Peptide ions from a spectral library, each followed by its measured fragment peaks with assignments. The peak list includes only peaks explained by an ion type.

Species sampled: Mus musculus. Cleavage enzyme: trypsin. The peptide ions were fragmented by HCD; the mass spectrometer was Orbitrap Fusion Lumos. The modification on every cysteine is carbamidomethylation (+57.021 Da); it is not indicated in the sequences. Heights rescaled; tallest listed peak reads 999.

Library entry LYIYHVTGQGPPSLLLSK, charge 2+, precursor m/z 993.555
- (110.071,313) (imm. H)
- (129.102,244) (y1-H2O)
- (130.086,81) (y1-NH3)
- (136.076,187) (imm. Y)
- (147.113,165) (y1)
- (209.140,128) (HV-CO internal)
- (216.135,121) (y2-H2O)
- (227.176,68) (LL internal)
- (234.145,626) (y2)
- (237.135,203) (HV internal)
- (249.160,419) (a2)
- (264.134,110) (PPS-H2O internal)
- (273.135,127) (YH-CO internal)
- (277.155,927) (b2)
- (282.145,74) (PPS internal)
- (301.130,316) (YH internal)
- (338.182,66) (HVT internal)
- (339.166,56) (GPPS internal)
- (347.228,417) (y3)
- (390.239,433) (b3)
- (395.229,66) (PPSL internal)
- (400.199,233) (YHV internal)
- (414.213,206) (IYH internal)
- (460.313,336) (y4)
- (508.315,104) (PPSLL internal)
- (513.281,152) (IYHV internal)
- (553.301,61) (b4)
- (573.397,117) (y5)
- (577.278,74) (YIYH internal)
- (615.320,98) (b11^2+)
- (615.822,111) (b11^2+ isotope)
- (621.400,109) (PPSLLL internal)
- (660.423,71) (y6)
- (662.366,428) (a5)
- (690.361,619) (b5)
- (698.358,205) (b13-H2O^2+)
- (707.360,115) (b13^2+)
- (717.408,263) (y14^2+)
- (754.898,100) (b14-H2O^2+)
- (757.480,142) (y7)
- (761.435,158) (a6)
- (789.429,639) (b6)
- (798.942,121) (y15^2+)
- (854.534,535) (y8)
- (890.475,238) (b7)
- (911.556,539) (y9)
- (947.507,85) (b8)
- (984.554,62) (p-H2O^2+)
- (1022.591,122) (y10-NH3)
- (1039.618,69) (y10)
- (1075.556,453) (b9)
- (1096.637,400) (y11)
- (1132.577,566) (b10)
- (1179.669,100) (y12-H2O)
- (1180.671,115) (y12-H2O isotope)
- (1197.683,999) (y12)
- (1229.636,95) (b11)
- (1279.732,71) (y13-NH3)
- (1296.752,440) (y13)
- (1395.696,72) (b13-H2O)
- (1396.708,88) (b13-H2O isotope)
- (1413.712,108) (b13)
- (1416.795,57) (y14-NH3)
- (1433.811,294) (y14)
- (1508.791,63) (b14-H2O)
- (1526.790,131) (b14)
- (1596.879,138) (y15)
- (1597.873,150) (y15 isotope)
- (1639.885,156) (b15)
- (1752.973,77) (b16)
Assignment confidence: 99%

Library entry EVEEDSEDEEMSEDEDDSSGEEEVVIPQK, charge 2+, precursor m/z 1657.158
- (129.102,13) (y1-H2O)
- (147.113,19) (y1)
- (198.124,28) (PQ-CO internal)
- (201.124,16) (a2)
- (211.108,15) (b2-H2O)
- (226.119,224) (PQ internal)
- (229.118,14) (b2)
- (241.081,25) (EE-H2O internal)
- (245.077,15) (ED internal)
- (257.160,33) (y2-H2O)
- (258.145,49) (y2-NH3)
- (259.092,27) (EE internal)
- (275.171,44) (y2)
- (314.098,13) (EDS-H2O internal)
- (332.108,14) (EDS internal)
- (340.150,20) (b3-H2O)
- (354.213,33) (y3-H2O)
- (355.198,17) (y3-NH3)
- (356.109,27) (EED-H2O internal)
- (358.160,19) (b3)
- (372.224,999) (y3)
- (374.120,37) (EED internal)
- (461.151,23) (EEDS internal)
- (467.297,14) (y4-H2O)
- (469.193,18) (b4-H2O)
- (485.308,250) (y4)
- (503.164,10) (EDEE internal)
- (584.219,21) (b5-H2O)
- (584.376,72) (y5)
- (602.229,19) (b5)
- (671.249,34) (b6-H2O)
- (683.445,37) (y6)
- (689.261,15) (b6)
- (800.291,21) (b7-H2O)
- (812.484,26) (y7)
- (818.303,21) (b7)
- (915.318,20) (b8-H2O)
- (933.328,31) (b8)
- (941.526,55) (y8)
- (1044.365,32) (b9-H2O)
- (1062.374,38) (b9)
- (1127.600,28) (y10)
- (1173.402,24) (b10-H2O)
- (1191.413,60) (b10)
- (1214.622,21) (y11)
- (1301.660,31) (y12)
- (1322.447,13) (b11)
- (1391.475,17) (b12-H2O)
- (1409.471,12) (b12)
- (1416.675,22) (y13)
- (1531.698,20) (y14)
- (1660.750,20) (y15)
- (1775.769,20) (y16)
- (1904.828,10) (y17)
- (1991.841,28) (y18)
Assignment confidence: 99%